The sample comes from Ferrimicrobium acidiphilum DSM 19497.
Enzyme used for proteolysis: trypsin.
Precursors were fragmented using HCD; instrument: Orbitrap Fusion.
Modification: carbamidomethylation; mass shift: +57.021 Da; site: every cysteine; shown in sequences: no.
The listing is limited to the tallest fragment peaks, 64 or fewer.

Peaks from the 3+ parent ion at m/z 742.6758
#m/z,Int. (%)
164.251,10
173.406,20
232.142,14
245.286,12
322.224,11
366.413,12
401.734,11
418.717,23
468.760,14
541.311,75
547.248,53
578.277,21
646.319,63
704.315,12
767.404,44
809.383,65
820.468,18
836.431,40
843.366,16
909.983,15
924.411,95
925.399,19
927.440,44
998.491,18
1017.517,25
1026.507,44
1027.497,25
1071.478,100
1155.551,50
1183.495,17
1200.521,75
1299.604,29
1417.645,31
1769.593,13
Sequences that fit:
1. RAIAEPECVEFDYVDAEGR (almost certain, 99%)
Calculated mass: 2225.0059 Da
Precursor error: -0.1 ppm
Share of listed intensity explained: 71%
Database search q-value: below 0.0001
Residues the ladder does not order: R1-E5, P6-E7, D15-E17, G18-R19
Peak labels: 232.142 = y2; 541.311 = b5; 547.248 = y5; 578.277 = b10++; 646.319 = y6; 767.404 = b7; 809.383 = y7; 843.366 = y14++; 924.411 = y8; 927.440 = b8; 1026.507 = b9; 1071.478 = y9; 1155.551 = b10; 1183.495 = y10-NH3; 1200.521 = y10; 1417.645 = b12